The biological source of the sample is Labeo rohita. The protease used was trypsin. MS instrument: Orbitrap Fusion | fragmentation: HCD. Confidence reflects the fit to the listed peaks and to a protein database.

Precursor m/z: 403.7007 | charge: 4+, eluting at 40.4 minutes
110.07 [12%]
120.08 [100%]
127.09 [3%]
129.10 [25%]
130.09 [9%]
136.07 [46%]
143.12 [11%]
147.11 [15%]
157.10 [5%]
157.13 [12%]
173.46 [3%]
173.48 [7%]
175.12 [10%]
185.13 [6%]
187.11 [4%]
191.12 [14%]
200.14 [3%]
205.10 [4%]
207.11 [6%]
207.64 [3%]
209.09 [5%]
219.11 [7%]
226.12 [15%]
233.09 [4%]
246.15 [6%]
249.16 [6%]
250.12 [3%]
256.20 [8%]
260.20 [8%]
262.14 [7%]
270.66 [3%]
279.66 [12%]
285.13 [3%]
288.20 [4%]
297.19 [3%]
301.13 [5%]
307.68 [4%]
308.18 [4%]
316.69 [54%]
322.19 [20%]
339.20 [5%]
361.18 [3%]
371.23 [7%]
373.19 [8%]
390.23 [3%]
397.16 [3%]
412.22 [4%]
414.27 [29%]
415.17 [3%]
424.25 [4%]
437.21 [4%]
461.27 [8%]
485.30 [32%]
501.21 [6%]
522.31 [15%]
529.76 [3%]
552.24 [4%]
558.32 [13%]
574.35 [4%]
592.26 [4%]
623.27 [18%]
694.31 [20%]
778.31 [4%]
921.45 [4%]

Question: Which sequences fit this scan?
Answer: {"LYNYHFTDPAKDK": "near certain, 99%"}

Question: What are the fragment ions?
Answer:
m/z 120.08: immonium F
m/z 136.07: immonium Y
m/z 129.10: y1-H2O
m/z 147.11: y1
m/z 558.32: y5
m/z 110.07: immonium H
m/z 279.66: y5 2+
m/z 130.09: y1-NH3
m/z 461.27: y4
m/z 373.19: b3-H2O
m/z 262.14: y2
m/z 249.16: a2
m/z 501.21: HFTD internal
m/z 412.22: DPAK internal
m/z 187.11: y3-NH3 2+
m/z 921.45: y8
m/z 390.23: y3
m/z 270.66: y5-H2O 2+
m/z 415.17: NYH internal
m/z 529.76: y9 2+
m/z 297.19: PAK internal

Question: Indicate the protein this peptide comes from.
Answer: Lipase maturation factor (H4Q32_021820, A0ABQ8MSD2), residues 546 to 558.

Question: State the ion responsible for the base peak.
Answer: The peak at m/z 120.08 is the ion immonium F, which here means the immonium ion of phenylalanine.